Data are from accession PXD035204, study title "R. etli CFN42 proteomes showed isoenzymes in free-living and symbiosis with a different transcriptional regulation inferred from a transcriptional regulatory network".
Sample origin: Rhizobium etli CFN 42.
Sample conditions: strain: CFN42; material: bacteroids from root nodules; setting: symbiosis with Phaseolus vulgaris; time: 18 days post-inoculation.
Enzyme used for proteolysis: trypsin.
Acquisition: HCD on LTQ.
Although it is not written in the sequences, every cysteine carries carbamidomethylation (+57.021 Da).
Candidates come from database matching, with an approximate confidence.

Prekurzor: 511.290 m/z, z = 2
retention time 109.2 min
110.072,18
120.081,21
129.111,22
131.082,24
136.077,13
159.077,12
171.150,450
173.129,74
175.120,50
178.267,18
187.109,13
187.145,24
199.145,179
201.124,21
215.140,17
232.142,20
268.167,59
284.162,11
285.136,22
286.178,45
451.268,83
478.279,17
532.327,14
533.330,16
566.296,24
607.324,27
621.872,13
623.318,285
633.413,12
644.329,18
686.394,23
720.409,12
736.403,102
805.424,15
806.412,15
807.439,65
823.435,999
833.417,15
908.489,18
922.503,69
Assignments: {"823.44": "y7+", "171.15": "a2+", "623.32": "y5+", "199.15": "b2+", "736.40": "y6+", "451.27": "y3+", "173.13": "int SI-CO", "922.50": "y8+", "268.17": "b3-H2O+", "175.12": "y1+", "286.18": "b3+", "566.30": "y4+", "201.12": "int SI", "805.42": "y7-H2O+", "806.41": "y7-NH3+", "136.08": "imm Y", "187.11": "int VS"}
Leading candidate: VVSIGDYIR - 99%
PTMs: none
Elemental formula: C46H76N12O14
Calculated monoisotopic mass: 1020.5604 Da
Matched intensity: 84%
Cleavages seen: 7 of 8
From protein: Xylose transport system permease protein XylH (gguB, Q2K5F7)
Taxon: Rhizobium etli
Precursor neutral mass: 1020.565 Da